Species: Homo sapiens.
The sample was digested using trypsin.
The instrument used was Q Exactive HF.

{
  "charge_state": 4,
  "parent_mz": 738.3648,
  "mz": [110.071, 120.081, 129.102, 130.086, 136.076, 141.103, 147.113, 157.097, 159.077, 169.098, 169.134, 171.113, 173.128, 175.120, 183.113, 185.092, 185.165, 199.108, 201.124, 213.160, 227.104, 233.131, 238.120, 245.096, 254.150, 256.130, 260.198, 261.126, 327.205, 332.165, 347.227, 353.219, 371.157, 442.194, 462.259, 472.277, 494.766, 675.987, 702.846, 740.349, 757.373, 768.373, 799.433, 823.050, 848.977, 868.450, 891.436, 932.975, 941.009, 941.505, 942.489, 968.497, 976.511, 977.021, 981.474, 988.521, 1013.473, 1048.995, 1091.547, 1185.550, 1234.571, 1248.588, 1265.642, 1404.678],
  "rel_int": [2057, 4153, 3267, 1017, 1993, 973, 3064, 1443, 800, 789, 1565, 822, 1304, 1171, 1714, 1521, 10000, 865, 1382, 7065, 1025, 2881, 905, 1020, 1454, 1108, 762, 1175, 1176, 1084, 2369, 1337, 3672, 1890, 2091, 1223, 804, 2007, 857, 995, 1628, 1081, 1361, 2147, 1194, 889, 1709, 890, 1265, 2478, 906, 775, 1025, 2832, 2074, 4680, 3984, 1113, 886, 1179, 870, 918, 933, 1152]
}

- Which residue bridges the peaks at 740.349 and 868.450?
  The observed gap, 128.101, agrees with the residue mass of lysine (K), 128.095.

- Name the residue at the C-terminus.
  K, lysine.

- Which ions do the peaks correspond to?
  y1 at 147.113, y2 at 260.198, y3 at 347.227, y4 at 462.259, y6 at 740.349, y7 at 868.450, y10 at 1248.588, y12 at 1404.678, y12²⁺ at 702.846, y13²⁺ at 768.373, y15²⁺ at 891.436, y17²⁺ at 1013.473, y17³⁺ at 675.987, y18²⁺ at 1048.995, y21²⁺ at 1185.550, y22³⁺ at 823.050, b2 at 213.160, y1-H2O at 129.102, y1-NH3 at 130.086, y17-CH4SO²⁺ at 981.474, a2 at 185.165, int(AP-CO) at 141.103, int(GV) at 157.097, int(SA) at 159.077, int(AP) at 169.098, int(IS-CO) at 173.128, int(IS-H2O) at 183.113, int(PS) at 185.092, int(IS) at 201.124, int(SAP-H2O) at 238.120, int(PM[Oxidation]) at 245.096, int(SAP) at 256.130, int(PSAD) at 371.157, int(PSADA) at 442.194, H immonium at 110.071, F immonium at 120.081, Y immonium at 136.076

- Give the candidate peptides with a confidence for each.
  {"VIISAPSADAPM[Oxidation]FVMGVNHEKYDN[Deamidated]SLK": 0.85, "VIISAPSADAP[Oxidation]MFVMGVNHEKYDN[Deamidated]SLK": 0.10}

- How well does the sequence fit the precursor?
  We calculate m/z 738.3636, so the error is +1.6 ppm.

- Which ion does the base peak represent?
  The annotation at m/z 185.165 is a2, which stands for the first 2 residues (VI), charge 1+, minus CO.

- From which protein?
  Glyceraldehyde-3-phosphate dehydrogenase (GAPDH, P04406), residues 119 to 145.